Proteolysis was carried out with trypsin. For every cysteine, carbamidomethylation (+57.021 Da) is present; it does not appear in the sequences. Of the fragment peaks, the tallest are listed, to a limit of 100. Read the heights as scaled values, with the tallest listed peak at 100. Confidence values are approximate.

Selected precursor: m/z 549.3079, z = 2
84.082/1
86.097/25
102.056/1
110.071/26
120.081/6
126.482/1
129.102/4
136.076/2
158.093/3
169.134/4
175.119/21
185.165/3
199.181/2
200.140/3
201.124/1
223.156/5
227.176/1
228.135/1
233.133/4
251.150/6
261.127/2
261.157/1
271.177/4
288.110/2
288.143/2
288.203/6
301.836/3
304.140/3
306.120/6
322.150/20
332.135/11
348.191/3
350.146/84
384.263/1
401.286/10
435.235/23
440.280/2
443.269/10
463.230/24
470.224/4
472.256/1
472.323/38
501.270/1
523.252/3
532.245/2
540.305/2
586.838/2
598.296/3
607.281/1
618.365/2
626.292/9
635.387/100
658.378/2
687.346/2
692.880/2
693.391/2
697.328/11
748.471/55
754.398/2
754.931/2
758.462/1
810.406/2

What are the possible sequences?
[Gln->pyro-Glu]-QTHLYALLR (prob. 99%)

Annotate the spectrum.
| m/z | ion |
|---|---|
| 86.097 | imm(L/I) |
| 110.071 | imm(H) |
| 136.076 | imm(Y) |
| 158.093 | y1-NH3 |
| 175.119 | y1 |
| 199.181 | internal-LL-CO |
| 223.156 | internal-HL-CO |
| 227.176 | internal-LL |
| 251.150 | internal-HL |
| 271.177 | y2-NH3 |
| 288.203 | y2 |
| 322.150 | a3 |
| 332.135 | b3-H2O |
| 348.191 | internal-LYA |
| 350.146 | b3 |
| 384.263 | y3-NH3 |
| 401.286 | y3 |
| 435.235 | a4 |
| 443.269 | y7++ |
| 463.230 | b4 |
| 472.323 | y4 |
| 540.305 | precursor-H2O++ |
| 598.296 | a5 |
| 618.365 | y5-NH3 |
| 626.292 | b5 |
| 635.387 | y5 |
| 697.328 | b6 |
| 748.471 | y6 |
| 810.406 | b7 |

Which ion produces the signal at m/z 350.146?
The ion observed at m/z 350.146 is b3. It represents the first 3 residues (QTH), charge 1+.